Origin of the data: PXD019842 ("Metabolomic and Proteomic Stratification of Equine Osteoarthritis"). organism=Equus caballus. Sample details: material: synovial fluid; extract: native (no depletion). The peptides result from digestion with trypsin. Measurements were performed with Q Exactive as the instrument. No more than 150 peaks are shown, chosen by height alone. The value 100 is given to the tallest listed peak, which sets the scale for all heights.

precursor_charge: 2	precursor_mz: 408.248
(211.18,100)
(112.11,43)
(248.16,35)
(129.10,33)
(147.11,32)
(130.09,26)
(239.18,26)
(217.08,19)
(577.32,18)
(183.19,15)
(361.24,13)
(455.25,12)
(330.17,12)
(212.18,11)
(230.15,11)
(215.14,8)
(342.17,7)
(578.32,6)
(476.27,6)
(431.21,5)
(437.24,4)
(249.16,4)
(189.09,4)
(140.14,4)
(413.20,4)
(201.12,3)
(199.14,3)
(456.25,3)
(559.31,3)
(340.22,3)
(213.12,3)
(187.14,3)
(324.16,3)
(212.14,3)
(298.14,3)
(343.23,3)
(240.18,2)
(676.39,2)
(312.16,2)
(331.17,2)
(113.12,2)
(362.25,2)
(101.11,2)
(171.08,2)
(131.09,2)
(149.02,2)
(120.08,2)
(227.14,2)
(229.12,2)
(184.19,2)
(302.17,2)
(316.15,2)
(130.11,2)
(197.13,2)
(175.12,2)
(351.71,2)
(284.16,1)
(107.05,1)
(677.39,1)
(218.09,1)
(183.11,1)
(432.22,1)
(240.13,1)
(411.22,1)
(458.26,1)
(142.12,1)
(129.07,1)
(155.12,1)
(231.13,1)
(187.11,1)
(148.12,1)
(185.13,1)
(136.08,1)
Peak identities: 147.11 is y1, 248.16 is y2, 361.24 is y3, 476.27 is y4, 577.32 is y5, 676.39 is y6, 239.18 is b2, 340.22 is b3, 455.25 is b4, 129.10 is y1-H2O, 130.09 is y1-NH3, 230.15 is y2-H2O, 231.13 is y2-NH3, 343.23 is y3-H2O, 458.26 is y4-H2O, 559.31 is y5-H2O, 437.24 is b4-H2O, 112.11 is a1, 211.18 is a2, 183.11 is int VT-H2O, 187.14 is int LT-CO, 189.09 is int TD-CO, 197.13 is int LT-H2O, 201.12 is int VT, 215.14 is int LT, 217.08 is int TD, 229.12 is int DL, 298.14 is int VTD-H2O, 312.16 is int TDL-H2O, 316.15 is int VTD, 330.17 is int TDL, 431.21 is int TDLT, 101.11 is imm. K, 113.12 is a1 13C, 130.11 is y1-H2O 13C, 131.09 is y1-NH3 13C, 148.12 is y1 13C, 212.18 is a2 13C, 218.09 is int TD 13C, 240.18 is b2 13C, 249.16 is y2 13C, 331.17 is int TDL 13C, 362.25 is y3 13C, 432.22 is int TDLT 13C, 456.25 is b4 13C, 578.32 is y5 13C, 677.39 is y6 13C
Suggested sequence: [Delta:H(2)C(2)]-IVTDLTK
P(correct): 45%
Lower-ranked matches: [Delta:H(2)C(2)]-LVTDLTK, 45%
I/L variants: identical fragment masses.